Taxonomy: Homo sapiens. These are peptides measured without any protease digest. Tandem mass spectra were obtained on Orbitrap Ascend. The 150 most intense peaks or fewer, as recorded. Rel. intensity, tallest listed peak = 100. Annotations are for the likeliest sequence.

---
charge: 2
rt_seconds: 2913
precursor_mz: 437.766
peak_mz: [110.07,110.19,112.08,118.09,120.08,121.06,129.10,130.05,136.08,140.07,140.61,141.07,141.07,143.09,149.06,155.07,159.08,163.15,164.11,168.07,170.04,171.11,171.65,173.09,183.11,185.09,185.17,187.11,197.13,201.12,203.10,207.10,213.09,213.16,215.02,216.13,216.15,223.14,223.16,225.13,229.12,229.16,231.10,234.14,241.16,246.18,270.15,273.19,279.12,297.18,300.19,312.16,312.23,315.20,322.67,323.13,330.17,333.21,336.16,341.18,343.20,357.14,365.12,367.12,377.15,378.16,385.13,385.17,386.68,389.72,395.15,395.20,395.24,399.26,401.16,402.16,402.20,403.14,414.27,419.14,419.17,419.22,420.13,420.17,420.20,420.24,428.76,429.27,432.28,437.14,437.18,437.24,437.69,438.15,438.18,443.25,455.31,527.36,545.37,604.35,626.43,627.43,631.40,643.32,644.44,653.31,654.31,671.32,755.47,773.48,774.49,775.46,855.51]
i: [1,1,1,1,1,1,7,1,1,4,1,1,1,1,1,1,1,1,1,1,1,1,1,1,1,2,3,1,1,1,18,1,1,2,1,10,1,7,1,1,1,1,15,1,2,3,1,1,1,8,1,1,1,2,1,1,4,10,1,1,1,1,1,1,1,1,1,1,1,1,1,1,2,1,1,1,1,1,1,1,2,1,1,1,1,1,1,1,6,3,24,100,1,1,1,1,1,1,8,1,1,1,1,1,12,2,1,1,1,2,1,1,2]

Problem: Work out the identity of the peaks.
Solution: y1 = 118.09 | y2 = 246.18 | y3 = 333.21 | y4 = 432.28 | y5 = 545.37 | y5^2 = 273.19 | y6 = 644.44 | y7 = 773.48 | b2 = 231.10 | b3 = 330.17 | b4 = 443.25 | y2-17 = 229.16 | y3-18 = 315.20 | y4-18 = 414.27 | y5-18 = 527.36 | y6-18 = 626.43 | y7-18 = 755.47 | b2-18 = 213.09 | b3-18 = 312.16 | a2 = 203.10 | p-18^2 = 428.76 | internal VL-28 = 185.17 | internal VS = 187.11 | internal EV-28 = 201.12 | internal VL = 213.16 | internal SK = 216.13 | internal EV = 229.12 | internal LVS = 300.19 | internal VLV = 312.23 | internal VLVS = 399.26 | y6-18 isotope = 627.43 | y7 isotope = 774.49

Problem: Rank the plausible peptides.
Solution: TEVLVSKV
Probability correct: 99%

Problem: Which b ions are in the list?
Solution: b2, b3 and b4.

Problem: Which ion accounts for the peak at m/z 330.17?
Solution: Assignment for m/z 330.17: b3, i.e. the first 3 residues (TEV), charge 1+.

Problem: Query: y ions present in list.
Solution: y1, y2, y3, y4, y5, y6 and y7.